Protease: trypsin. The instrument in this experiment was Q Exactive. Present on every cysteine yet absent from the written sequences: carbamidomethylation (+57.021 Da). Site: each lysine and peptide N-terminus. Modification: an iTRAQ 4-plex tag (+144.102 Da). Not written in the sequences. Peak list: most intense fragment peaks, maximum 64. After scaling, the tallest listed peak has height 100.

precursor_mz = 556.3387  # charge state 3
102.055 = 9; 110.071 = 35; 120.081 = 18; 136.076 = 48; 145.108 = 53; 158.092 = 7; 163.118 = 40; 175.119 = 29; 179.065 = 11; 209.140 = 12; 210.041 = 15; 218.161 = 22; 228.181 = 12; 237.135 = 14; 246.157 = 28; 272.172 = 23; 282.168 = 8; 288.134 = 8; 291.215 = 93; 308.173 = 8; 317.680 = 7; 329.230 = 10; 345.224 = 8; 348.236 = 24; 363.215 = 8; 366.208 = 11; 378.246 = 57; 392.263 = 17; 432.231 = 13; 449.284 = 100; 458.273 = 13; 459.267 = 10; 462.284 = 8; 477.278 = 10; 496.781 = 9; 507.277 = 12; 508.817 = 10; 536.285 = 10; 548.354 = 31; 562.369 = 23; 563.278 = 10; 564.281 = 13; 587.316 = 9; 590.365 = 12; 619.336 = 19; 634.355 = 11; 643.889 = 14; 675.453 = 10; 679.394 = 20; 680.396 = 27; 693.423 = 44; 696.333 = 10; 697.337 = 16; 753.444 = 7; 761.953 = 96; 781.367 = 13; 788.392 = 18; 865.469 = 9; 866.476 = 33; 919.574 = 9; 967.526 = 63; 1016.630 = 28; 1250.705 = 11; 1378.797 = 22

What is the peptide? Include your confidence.
1. HVNRPPFLLASK [99%]

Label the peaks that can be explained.
291.215: y1, 378.246: y2, 449.284: y3, 562.369: y4, 675.453: y5, 919.574: y7, 1016.630: y8, 508.817: y8++, 643.889: y10++, 693.423: y11++, 282.168: b1, 496.781: b7++, 634.355: b4-NH3, 317.680: b4-NH3++, 366.208: b5-NH3++, 110.071: Imm-H, 120.081: Imm-F, 145.108: whole tag

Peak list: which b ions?
b1 and b7.

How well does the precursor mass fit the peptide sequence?
Using the theoretical m/z of 556.3380, one obtains an error of +1.2 ppm.